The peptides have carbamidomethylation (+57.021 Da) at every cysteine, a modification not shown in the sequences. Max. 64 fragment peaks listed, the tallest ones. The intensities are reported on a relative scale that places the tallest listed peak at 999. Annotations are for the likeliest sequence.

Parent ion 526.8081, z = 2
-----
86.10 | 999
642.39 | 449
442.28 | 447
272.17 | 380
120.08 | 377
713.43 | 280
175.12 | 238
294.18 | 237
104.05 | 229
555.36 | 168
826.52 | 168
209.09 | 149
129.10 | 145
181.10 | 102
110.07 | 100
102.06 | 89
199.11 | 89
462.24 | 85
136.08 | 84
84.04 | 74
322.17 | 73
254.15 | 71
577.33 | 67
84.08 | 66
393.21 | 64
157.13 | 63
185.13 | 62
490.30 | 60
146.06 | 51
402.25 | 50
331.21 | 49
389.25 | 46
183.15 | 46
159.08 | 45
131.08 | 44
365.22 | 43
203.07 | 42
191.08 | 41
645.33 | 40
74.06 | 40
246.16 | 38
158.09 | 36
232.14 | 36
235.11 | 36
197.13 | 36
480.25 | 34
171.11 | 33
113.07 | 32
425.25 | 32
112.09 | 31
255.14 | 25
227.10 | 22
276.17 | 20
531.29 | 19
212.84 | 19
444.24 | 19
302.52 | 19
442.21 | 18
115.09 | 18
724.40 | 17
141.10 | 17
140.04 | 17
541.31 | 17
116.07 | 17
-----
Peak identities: 175.12 y1 +R; 246.16 y2 +A; 442.28 y4 +PV; 555.36 y5 +L; 642.39 y6 +S; 713.43 y7 +A; 826.52 y8 +L; 227.10 b2 +EP; 158.09 y1-NH3; 425.25 y4-NH3; 209.09 b2-H2O; 322.17 b3-H2O; 393.21 b4-H2O; 480.25 b5-H2O; 102.06 a1; 199.11 a2; 157.13 internal LA-CO; 171.11 internal VA; 185.13 internal LA; 197.13 internal PV; 84.04 imm. E-H2O; 86.10 imm. L/I; 112.09 imm. R-NH3
Rank 1: EPLASLPVAR
Confidence: 99%
Monoisotopic mass: 1051.6026 Da
Share of listed intensity explained: 56%
Neutral mass: 1051.602 Da
Probably mixed in: GTAGHDSIDFSTLTR, charge 3, m/z 526.59; its peaks: 159.08 b2; 276.17 y2; 389.25 y3; 490.30 y4; 577.33 y5; 724.40 y6

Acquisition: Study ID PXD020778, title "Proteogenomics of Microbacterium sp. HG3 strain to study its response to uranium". The biological material was derived from Microbacterium sp. Conditions of this sample: strain: HG3. Protease used: trypsin. Data acquired on Q Exactive HF.